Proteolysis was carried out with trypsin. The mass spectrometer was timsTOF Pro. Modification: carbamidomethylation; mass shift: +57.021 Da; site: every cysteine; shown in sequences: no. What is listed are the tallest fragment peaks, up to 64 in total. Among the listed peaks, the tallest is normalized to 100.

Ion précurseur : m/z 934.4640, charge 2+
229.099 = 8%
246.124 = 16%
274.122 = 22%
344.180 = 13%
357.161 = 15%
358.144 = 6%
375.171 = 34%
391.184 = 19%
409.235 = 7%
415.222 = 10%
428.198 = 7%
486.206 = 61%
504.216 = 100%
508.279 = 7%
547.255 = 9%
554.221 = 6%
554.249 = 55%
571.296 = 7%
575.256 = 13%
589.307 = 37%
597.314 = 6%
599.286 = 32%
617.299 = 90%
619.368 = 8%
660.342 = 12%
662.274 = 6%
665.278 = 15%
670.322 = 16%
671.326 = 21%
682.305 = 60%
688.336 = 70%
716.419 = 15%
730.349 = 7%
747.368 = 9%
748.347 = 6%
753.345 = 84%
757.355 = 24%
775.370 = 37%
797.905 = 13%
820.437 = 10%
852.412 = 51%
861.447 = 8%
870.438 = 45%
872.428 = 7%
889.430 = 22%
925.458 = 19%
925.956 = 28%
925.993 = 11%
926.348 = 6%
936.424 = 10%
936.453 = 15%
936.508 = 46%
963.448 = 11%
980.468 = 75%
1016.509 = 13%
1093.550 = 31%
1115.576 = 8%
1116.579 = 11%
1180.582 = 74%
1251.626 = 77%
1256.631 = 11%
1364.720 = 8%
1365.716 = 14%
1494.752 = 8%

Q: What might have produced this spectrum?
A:
- CLTEIASIQVAQYEDK	99%

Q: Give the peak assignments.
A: 391.184: y3, 554.249: y4, 682.305: y5, 753.345: y6, 852.412: y7, 980.468: y8, 1093.550: y9, 1180.582: y10, 1251.626: y11, 1364.720: y12, 797.905: y14(2+), 274.122: b2, 375.171: b3, 504.216: b4, 617.299: b5, 688.336: b6, 775.370: b7, 1016.509: b9, 1115.576: b10, 665.278: y5-NH3, 963.448: y8-NH3, 357.161: b3-H2O, 486.206: b4-H2O, 599.286: b5-H2O, 670.322: b6-H2O, 757.355: b7-H2O, 870.438: b8-H2O, 246.124: a2, 589.307: a5, 660.342: a6, 747.368: a7, 925.458: precursor-H2O(2+), 925.956: precursor-NH3(2+), 344.180: int(LTE), 415.222: int(TEIA), 1116.579: b10 13C

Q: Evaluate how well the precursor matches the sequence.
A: m/z (calc) = 934.4589; error = +5.4 ppm.

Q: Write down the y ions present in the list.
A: y3, y4, y5, y6, y7, y8, y9, y10, y11, y12 and y14.